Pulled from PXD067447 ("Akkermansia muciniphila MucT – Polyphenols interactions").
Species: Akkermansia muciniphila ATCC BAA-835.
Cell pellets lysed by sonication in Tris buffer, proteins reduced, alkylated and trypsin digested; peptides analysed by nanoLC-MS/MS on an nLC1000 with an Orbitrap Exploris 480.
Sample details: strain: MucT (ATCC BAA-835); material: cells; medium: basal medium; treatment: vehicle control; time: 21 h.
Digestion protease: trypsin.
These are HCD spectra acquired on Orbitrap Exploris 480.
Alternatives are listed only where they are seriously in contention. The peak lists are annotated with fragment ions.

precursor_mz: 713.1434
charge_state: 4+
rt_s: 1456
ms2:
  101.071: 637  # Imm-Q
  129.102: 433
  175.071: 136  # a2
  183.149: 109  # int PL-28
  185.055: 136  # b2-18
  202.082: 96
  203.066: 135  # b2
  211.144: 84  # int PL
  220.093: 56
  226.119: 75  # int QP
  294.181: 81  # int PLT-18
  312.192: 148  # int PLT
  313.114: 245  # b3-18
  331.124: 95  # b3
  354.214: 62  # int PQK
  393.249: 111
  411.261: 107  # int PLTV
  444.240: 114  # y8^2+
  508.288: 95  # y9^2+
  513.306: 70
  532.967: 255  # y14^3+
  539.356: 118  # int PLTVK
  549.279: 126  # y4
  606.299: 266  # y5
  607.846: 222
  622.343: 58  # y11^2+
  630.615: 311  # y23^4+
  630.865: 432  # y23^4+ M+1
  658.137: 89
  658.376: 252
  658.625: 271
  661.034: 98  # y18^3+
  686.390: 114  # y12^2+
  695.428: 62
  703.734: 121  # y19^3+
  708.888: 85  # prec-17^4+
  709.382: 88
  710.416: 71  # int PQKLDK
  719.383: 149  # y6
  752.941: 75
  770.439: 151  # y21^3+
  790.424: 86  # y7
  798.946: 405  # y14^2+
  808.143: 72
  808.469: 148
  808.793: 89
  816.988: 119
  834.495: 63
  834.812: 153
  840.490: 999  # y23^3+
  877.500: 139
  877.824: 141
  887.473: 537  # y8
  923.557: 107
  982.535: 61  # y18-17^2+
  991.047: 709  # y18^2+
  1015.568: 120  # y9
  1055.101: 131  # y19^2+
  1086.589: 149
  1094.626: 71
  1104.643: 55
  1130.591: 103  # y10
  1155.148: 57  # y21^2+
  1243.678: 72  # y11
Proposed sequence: DSQPLTVKPSSLPQKLDKPALGPNYR - firm
Modified residues: none | Molecular formula: C127H209N35O39 | Matched intensity: 72% | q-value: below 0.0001 | Protein: Beta-hexosaminidase Amuc_2136 (Amuc_2136, B2UPR7) | Location: 601-626 | Protein's organism: Akkermansia muciniphila | Precursor neutral mass: 2848.544 Da